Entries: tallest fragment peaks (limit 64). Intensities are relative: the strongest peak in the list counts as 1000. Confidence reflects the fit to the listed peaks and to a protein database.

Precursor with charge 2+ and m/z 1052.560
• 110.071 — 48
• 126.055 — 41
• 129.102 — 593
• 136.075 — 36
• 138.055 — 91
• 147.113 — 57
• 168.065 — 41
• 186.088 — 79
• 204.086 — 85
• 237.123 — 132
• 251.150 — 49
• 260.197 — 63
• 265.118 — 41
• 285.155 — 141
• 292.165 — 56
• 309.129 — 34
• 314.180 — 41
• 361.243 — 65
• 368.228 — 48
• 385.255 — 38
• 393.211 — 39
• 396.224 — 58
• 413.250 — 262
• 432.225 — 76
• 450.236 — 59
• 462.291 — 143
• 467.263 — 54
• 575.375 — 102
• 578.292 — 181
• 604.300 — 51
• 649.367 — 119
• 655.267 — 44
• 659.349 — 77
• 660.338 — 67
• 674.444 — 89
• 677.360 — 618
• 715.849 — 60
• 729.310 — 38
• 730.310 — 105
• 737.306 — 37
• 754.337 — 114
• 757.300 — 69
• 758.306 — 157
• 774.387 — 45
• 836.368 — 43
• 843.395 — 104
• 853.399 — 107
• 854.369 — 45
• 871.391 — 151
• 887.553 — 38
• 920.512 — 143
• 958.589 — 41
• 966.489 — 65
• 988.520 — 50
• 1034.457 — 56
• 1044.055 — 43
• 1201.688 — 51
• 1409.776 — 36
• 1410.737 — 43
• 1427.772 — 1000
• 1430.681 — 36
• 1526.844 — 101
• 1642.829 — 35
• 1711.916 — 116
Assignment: TYKGQVPENEANVVITTLK
Probability correct: 0.90
Not ruled out: none close
PTMs: none
Cleavages seen: 13 of 18
From protein: Cadherin-1 (CDH1, P12830)
Species: Homo sapiens
Neutral mass: 2103.105 Da
Order not fixed by the main ion series: T1-Y2, P7-E10, N12-V13
Peak labels:
147.113	y1
260.197	y2
361.243	y3
462.291	y4
575.375	y5
674.444	y6
887.553	y8
958.589	y9
1427.772	y13
1526.844	y14
1711.916	y16
920.512	y17(2+)
265.118	b2
393.211	b3
450.236	b4
578.292	b5
677.360	b6
1430.681	b13
715.849	b13(2+)
1642.829	b15
129.102	y1-18
1410.737	y13-17
432.225	b4-18
659.349	b6-18
660.338	b6-17
237.123	a2
649.367	a6
1044.055	precursor-17(2+)
186.088	internal-GQ
285.155	internal-GQV
292.165	internal-YK
314.180	internal-KGQ
413.250	internal-KGQV
655.267	internal-PENEAN
136.075	Y immonium

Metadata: The sample was obtained from Homo sapiens. Recorded for this sample: material: urine; clinical group: healthy; extract: protein fraction (ultrafiltration retentate, digested); fraction: fraction 6; method: LC-MS/MS, Q Exactive. Peptides were fragmented with HCD.